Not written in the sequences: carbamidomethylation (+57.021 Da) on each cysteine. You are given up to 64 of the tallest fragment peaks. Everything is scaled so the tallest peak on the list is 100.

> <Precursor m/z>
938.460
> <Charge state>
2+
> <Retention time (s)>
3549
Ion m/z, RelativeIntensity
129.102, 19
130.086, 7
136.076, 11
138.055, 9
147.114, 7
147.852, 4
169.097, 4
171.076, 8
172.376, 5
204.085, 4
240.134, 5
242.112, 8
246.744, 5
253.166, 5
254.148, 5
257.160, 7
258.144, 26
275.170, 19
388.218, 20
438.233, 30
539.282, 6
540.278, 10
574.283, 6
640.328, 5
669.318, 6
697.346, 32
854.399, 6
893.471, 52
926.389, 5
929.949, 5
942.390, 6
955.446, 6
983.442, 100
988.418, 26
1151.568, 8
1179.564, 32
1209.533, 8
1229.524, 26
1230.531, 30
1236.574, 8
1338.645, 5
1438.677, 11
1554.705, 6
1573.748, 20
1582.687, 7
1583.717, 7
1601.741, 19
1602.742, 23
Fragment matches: 147.114 y1 | 275.170 y2 | 438.233 y3 | 539.282 y4 | 640.328 y5 | 697.346 y6 | 893.471 y8 | 540.278 b4 | 669.318 b5 | 854.399 b7 | 983.442 b8 | 1179.564 b10 | 1236.574 b11 | 1438.677 b13 | 1601.741 b14 | 129.102 y1-18 | 130.086 y1-17 | 257.160 y2-18 | 258.144 y2-17 | 1583.717 b14-18 | 955.446 a8 | 1151.568 a10 | 1573.748 a14 | 929.949 p-17^2 | 254.148 int PVG | 136.076 imm Y | 1602.742 b14 isotope
Candidate peptides:
1. (+26.02)-LREDENAEPVGTTYQK - 0.55
Neutral mass: 1874.905 Da

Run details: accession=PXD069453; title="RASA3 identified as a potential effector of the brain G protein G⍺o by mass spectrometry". Taxonomy: Mus musculus. Experimental condition: material: whole brain lysate immunoprecipitate; treatment: anti-Gαo IP, GTPγS; dose: 100 µM nucleotide; extract: gel plug in-gel tryptic digest. Digestion enzyme: trypsin. The instrument in this experiment was Q Exactive Plus; ions were fragmented by HCD.